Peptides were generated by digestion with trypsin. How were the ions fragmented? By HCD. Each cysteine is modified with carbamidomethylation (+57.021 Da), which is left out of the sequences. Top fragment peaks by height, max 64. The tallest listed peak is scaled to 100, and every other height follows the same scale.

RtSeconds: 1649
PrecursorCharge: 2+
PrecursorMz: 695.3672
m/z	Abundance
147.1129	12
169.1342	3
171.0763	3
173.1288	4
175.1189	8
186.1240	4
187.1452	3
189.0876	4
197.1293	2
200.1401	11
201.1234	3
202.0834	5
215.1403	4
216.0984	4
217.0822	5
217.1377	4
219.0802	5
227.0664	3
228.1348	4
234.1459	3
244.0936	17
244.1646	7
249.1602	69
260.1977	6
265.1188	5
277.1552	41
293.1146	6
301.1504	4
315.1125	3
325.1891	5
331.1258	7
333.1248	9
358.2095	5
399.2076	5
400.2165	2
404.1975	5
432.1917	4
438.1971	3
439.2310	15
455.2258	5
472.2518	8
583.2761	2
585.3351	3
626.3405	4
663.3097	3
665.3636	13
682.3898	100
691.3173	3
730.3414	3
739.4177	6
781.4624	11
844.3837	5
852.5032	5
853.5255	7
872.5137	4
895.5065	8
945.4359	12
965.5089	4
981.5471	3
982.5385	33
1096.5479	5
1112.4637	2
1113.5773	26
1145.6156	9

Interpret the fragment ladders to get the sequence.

The precursor has m/z 695.3672 and charge 2+, which gives a neutral mass of 1388.720 Da.

Beginning at water plus a proton (19.018), read the y ions from the C-terminus:
y1 147.1129: +128.0951 = K
y2 244.1646: +97.0517 = P
y3 358.2095: +114.0449 = N
y4 472.2518: +114.0423 = N
y5 585.3351: +113.0833 = L/I
y6 682.3898: +97.0547 = P
y7 781.4624: +99.0726 = V
y8 895.5065: +114.0441 = N
y9 982.5385: +87.0320 = S
y10 1113.5773: +131.0388 = M
Final y -> MH+: 276.15 = a gap that could be L/I + Y

What the steps support is {276.15}MSNVPLNNPK; they leave the rest open. L = Leu or Ile.

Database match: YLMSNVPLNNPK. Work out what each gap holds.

Gap 276.15 -> YL (276.147)
Its calculated mass is 1388.712 Da, and the precursor gives 1388.720.

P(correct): 0.99
Annotated peaks:
147.1129 → y1
169.1342 → int VP-28
197.1293 → int VP
200.1401 → int LN-28
202.0834 → int SN
219.0802 → int MS
228.1348 → int LN
244.1646 → y2
249.1602 → a2
277.1552 → b2
301.1504 → int SNV
315.1125 → int MSN-18
325.1891 → int PLN
333.1248 → int MSN
358.2095 → y3
432.1917 → int MSNV
439.2310 → int PLNN
455.2258 → y4-17
472.2518 → y4
585.3351 → y5
665.3636 → y6-17
682.3898 → y6
691.3173 → b6-17
781.4624 → y7
895.5065 → y8
965.5089 → y9-17
982.5385 → y9
1096.5479 → y10-17
1113.5773 → y10